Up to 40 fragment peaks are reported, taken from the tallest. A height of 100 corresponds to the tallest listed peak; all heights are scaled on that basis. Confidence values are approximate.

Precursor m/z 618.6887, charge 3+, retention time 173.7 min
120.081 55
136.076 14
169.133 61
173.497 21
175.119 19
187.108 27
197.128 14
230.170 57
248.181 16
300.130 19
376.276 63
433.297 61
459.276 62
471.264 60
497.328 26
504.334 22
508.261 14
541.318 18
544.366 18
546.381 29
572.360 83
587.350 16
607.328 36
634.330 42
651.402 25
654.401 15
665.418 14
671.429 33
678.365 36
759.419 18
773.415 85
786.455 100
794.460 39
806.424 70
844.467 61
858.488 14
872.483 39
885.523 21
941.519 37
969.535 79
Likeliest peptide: (tmt)-TGAIVDVPVGEELLGR
P(correct): 0.99
Mods: a TMT 6/10/11-plex tag on the N-terminus; Elemental formula: C79[13C]4H141N20[15N]O26; Mass error: -1.0 ppm; Intensity explained: 40%; Backbone bonds with an ion: 9 of 15; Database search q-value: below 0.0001
Annotated peaks:
ion	m/z
b6	786.455
y7	773.415
b4	572.360
y9	969.535
b3	459.276
intact tag	230.170
y8	872.483
b5	671.429
b7	885.523
y1	175.119
a4	544.366
y5	587.350
Probably mixed in: (tmt)-DYVAQFEASALGK(tmt), charge 3, m/z 619.68; its peaks: y1 376.276, y2 433.297, b2 508.261, y3 546.381, b3 607.328, b4 678.365, b5 806.424

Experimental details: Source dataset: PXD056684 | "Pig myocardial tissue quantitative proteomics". The biological source of the sample is Sus scrofa domesticus. Experimental condition: strain: Large White; material: myocardial tissue. Protein cleavage by trypsin. Instrument: Orbitrap Fusion; fragmentation: HCD.